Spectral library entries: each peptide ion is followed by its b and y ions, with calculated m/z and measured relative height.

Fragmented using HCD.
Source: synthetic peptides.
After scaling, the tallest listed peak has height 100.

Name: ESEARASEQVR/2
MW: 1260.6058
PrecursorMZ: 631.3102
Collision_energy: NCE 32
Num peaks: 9
175.119 62 y_1
274.187 10 y_2
402.246 23 y_3
458.752 100 y_8(2+)
566.789 53 y_10(2+)
618.321 14 y_5
689.358 30 y_6
860.374 21 b_8
1087.501 19 b_10

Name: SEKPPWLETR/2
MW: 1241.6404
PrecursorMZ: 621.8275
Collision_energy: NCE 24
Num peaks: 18
175.119 1 y_1
217.082 4 b_2
276.167 8 y_2
345.177 11 b_3
401.216 1 y_6(2+)
405.209 2 y_3
442.230 5 b_4
449.743 50 y_7(2+)
513.790 27 y_8(2+)
518.293 1 y_4
578.311 2 y_9(2+)
704.373 1 y_5
725.362 1 b_6
801.425 12 y_6
838.446 1 b_7
898.478 100 y_7
967.488 5 b_8
1026.573 3 y_8

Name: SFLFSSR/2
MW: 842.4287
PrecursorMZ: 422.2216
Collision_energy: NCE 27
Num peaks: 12
175.119 4 y_1
235.108 49 b_2
248.629 1 y_4(2+)
262.151 2 y_2
305.171 3 y_5(2+)
348.192 7 b_3
349.183 27 y_3
378.706 1 y_6(2+)
495.260 1 b_4
496.251 78 y_4
609.336 100 y_5
756.404 1 y_6